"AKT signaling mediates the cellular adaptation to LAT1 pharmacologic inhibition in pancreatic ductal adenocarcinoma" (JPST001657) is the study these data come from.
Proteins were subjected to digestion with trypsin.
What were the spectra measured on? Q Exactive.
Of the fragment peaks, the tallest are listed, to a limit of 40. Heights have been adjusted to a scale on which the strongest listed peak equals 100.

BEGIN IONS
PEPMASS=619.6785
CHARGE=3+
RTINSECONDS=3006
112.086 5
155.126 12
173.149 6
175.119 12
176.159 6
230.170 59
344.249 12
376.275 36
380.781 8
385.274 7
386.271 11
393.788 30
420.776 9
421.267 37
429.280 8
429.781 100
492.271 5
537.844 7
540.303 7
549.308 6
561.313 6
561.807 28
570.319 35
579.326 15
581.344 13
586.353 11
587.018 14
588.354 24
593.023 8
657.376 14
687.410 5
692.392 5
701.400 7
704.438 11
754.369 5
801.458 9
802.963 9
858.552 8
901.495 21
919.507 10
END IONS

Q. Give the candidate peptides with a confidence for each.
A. [TMT6plex]-RK[TMT6plex]DPFS[Phospho]PDK[TMT6plex] [99%]

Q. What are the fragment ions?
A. 112.086: R-NH3 immonium, 230.170: intact tag, 376.275: y1, 386.271: b1, 420.776: b3-H2O++, 421.267: b3-NH3++, 429.781: b3++, 586.353: b6-H3PO4++, 587.018: parent-H3PO4+++, 588.354: y3, 657.376: y4-H3PO4, 692.392: b8-H3PO4++, 858.552: b3, 901.495: y6-H3PO4

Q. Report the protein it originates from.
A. Breast cancer metastasis-suppressor 1-like protein (BRMS1L, Q5PSV4), residues 192 to 200.

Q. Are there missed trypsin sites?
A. Missed after R1 and K2; count 2.